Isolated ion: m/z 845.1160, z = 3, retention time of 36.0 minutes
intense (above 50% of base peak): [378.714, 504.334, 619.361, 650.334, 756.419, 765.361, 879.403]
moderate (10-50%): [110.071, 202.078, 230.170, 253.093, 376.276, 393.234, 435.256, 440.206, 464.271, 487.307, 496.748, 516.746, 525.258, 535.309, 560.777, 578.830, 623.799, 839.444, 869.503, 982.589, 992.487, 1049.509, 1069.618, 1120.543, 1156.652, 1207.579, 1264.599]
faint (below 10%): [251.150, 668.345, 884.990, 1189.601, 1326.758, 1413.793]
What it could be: {"[TMT6plex]-YAADN[Deamidated]NLGASGISSLLHDQK[TMT6plex]": "99%"}
Formula: C104[13C]8H179N27[15N]2O37
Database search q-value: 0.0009
Protein match: DUF937 domain-containing protein (EU348_08315, A0A411DLC9)
Stretches of unproven order: none
Ion assignments: y1 +K[TMT6plex] 376.276, y2 +Q 504.334, y3 +D 619.361, y4 +H 756.419, y4 2+ 378.714, y5 +L 869.503, y5 2+ 435.256, y6 +L 982.589, y7 +S 1069.618, y8 +S 1156.652, y8 2+ 578.830, y10 +GI 1326.758, y11 +S 1413.793, y15 2+ 884.990, b1 +[TMT6plex]-Y 393.234, b2 +A 464.271, b3 +A 535.309, b4 +D 650.334, b5 +N[Deamidated] 765.361, b6 +N 879.403, b7 +L 992.487, b8 +G 1049.509, b9 +A 1120.543, b10 +S 1207.579, b11 +G 1264.599, y2-NH3 487.307, precursor-NH3 3+ 839.444, int(LH) 251.150, int(HD) 253.093, immonium H 110.071, tag ion 230.170

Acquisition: organism=Chryseobacterium sp. P567. Recorded for this sample: strain: WX1; material: cells; time: 24 h; medium: doxycycline degradation medium. Digestion of the proteins employed trypsin. Fragmentation by HCD; spectra measured on Orbitrap Exploris 480.